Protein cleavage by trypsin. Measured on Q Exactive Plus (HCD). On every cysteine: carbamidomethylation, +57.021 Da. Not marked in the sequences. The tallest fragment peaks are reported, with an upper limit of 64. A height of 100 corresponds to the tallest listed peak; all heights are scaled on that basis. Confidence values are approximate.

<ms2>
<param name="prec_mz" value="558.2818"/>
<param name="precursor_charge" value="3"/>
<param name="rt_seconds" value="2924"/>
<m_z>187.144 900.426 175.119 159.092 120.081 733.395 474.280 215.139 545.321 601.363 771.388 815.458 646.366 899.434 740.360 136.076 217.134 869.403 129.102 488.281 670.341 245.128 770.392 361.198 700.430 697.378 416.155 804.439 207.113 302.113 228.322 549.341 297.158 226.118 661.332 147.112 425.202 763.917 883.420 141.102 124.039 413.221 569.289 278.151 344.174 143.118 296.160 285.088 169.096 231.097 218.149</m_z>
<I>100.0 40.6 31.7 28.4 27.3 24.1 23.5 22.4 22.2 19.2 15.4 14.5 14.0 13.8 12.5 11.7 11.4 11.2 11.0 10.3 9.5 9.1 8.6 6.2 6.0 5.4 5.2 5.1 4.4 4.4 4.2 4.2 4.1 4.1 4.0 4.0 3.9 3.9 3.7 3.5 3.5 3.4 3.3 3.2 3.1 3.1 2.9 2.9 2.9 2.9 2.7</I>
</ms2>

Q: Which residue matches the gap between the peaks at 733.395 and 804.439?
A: A residue mass of 71.037, that of alanine (A), matches the observed gap of 71.044.

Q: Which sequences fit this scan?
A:
  FPAPPTEEASTAIWR [near certain, 99%]

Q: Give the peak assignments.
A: 175.12 (y1), 361.20 (y2), 474.28 (y3), 545.32 (y4), 646.37 (y5), 733.40 (y6), 804.44 (y7), 245.13 (b2), 413.22 (b4), 740.36 (b7), 869.40 (b8), 344.17 (y2-17), 670.34 (y12-18^2+), 217.13 (a2), 141.10 (int. PA-28), 169.10 (int. PA), 231.10 (int. TE), 278.15 (int. PPT-18), 296.16 (int. PPT), 425.20 (int. PPTE), 120.08 (imm. F), 159.09 (imm. W)

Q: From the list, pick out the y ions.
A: y1, y2, y3, y4, y5, y6 and y7.

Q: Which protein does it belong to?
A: Soluble lytic murein transglycosylase SdpA (sdpA, A0A0H3C7P1), residues 291 to 305.

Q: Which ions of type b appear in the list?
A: b2, b4, b7 and b8.